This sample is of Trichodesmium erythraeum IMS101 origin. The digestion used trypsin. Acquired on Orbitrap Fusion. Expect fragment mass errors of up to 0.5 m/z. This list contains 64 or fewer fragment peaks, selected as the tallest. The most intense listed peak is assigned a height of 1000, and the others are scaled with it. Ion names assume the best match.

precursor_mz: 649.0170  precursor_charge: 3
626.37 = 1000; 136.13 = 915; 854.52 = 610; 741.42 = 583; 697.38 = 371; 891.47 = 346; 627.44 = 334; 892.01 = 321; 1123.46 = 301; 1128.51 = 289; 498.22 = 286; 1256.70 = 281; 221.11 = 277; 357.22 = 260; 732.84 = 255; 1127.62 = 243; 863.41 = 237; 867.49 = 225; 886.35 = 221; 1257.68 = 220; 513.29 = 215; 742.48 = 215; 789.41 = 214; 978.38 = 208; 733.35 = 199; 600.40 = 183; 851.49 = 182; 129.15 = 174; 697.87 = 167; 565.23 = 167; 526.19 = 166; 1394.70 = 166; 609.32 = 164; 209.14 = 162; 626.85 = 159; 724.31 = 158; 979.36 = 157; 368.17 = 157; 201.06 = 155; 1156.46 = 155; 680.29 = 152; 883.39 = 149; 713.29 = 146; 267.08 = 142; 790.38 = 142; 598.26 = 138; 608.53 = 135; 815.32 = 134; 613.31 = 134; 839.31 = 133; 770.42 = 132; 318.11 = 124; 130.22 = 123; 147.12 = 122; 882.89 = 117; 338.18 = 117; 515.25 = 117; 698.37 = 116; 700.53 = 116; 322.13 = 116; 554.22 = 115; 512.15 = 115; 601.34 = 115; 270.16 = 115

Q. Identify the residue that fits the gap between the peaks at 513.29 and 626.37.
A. The gap equals 113.08 and corresponds to leucine or isoleucine (L/I), which has a residue mass of 113.08.

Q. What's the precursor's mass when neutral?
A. Subtract 1.00728 from the m/z and multiply the result by 3: 1944.029 Da.

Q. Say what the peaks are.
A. 129.15 is y(1)-H2O; 136.13 is imm(Y); 147.12 is y(1); 221.11 is b(2); 357.22 is y(3); 368.17 is b(3); 513.29 is y(4); 626.37 is y(5); 697.38 is y(11)²⁺; 732.84 is y(12)²⁺; 741.42 is y(6); 742.48 is y(6) isotope; 789.41 is y(13)²⁺; 854.52 is y(7); 863.41 is y(14)²⁺; 891.47 is y(15)²⁺; 978.38 is b(8); 979.36 is b(8) isotope; 1127.62 is y(9); 1256.70 is y(10); 1257.68 is y(10) isotope

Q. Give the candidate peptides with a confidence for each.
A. YGFIAHEC[Carbamidomethyl]ILDLRPLK
Probability correct: 99%
Other contenders: none close

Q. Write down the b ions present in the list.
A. b2, b3 and b8.

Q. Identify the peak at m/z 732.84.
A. The ion y(12)²⁺ gives the peak at m/z 732.84; it corresponds to the last 12 residues (AHECILDLRPLK), charge 2+.

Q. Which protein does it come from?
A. Glycine dehydrogenase (decarboxylating) (gcvP, Q10UY1), residues 822 to 837.

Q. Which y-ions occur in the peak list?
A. y1, y3, y4, y5, y6, y7, y9, y10, y11, y12, y13, y14 and y15.